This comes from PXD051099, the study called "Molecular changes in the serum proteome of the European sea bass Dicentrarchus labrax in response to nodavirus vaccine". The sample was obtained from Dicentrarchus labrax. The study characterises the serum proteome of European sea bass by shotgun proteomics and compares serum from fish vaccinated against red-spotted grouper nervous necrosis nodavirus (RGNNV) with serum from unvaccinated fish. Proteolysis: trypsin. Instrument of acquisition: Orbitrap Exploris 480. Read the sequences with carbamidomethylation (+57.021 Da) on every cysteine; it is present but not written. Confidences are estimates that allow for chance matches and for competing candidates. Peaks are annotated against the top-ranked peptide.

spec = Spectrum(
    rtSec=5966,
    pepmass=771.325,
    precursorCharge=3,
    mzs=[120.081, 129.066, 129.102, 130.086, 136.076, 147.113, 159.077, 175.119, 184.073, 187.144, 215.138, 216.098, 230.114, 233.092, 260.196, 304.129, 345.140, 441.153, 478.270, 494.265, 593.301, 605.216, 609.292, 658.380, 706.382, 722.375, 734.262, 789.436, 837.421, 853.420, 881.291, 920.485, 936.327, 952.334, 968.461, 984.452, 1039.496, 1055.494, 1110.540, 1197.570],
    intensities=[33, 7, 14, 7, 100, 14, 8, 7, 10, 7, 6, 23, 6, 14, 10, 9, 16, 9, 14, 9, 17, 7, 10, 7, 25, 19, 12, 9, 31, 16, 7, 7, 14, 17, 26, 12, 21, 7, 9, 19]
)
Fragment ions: 147.113 = y(1) +K; 260.196 = y(2) +L; 478.270 = y(4) +SM; 593.301 = y(5) +D; 706.382 = y(6) +I; 837.421 = y(7) +M; 968.461 = y(8) +M; 1039.496 = y(9) +A; 1110.540 = y(10) +A; 1197.570 = y(11) +S; 216.098 = b(2) +TN; 345.140 = b(3) +E; 605.216 = b(5) +ME; 734.262 = b(6) +E; 881.291 = b(7) +M(ox); 952.334 = b(8) +A; 129.102 = y(1)-H2O; 130.086 = y(1)-NH3; 159.077 = int. SA; 230.114 = int. SAA; 136.076 = imm(Y)
Plausible peptides:
  TNEMEEM(ox)AYSAAMMIDSMLK	98%
Molecular formula: C94H154N22O35S5
Calculated mass: 2310.9551 Da
Intensity explained: 66%
Cleavages seen: 16 of 19
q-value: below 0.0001
Source protein: Vitellogenin domain-containing protein (apobb.1, A0A8C4GX89)